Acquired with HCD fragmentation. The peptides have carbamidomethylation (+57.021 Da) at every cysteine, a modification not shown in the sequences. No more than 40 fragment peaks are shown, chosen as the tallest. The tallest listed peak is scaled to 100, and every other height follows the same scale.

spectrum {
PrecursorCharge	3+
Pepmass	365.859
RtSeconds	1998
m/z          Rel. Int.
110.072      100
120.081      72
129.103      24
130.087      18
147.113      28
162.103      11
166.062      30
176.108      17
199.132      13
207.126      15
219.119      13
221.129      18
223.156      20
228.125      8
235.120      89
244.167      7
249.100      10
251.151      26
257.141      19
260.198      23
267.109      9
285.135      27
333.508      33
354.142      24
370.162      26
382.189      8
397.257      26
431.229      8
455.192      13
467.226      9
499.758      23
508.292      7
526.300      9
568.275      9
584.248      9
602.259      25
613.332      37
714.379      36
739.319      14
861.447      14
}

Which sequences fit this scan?
PHFTSEHIK
Conf.: very high
Lower-ranked matches: none in contention

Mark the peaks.
110.072 Imm-H
120.081 Imm-F
129.103 y1-18
130.087 y1-17
147.113 y1
199.132 y3^2
207.126 a2
223.156 int. HI-28
235.120 b2
249.100 int. EH-18
251.151 int. HI
257.141 int. HF-28
260.198 y2
267.109 int. EH
285.135 int. HF
333.508 y8^3
354.142 int. SEH
382.189 b3
397.257 y3
431.229 y7^2
455.192 int. TSEH
467.226 int. SEHI
499.758 y8^2
508.292 y4-18
526.300 y4
613.332 y5
714.379 y6
861.447 y7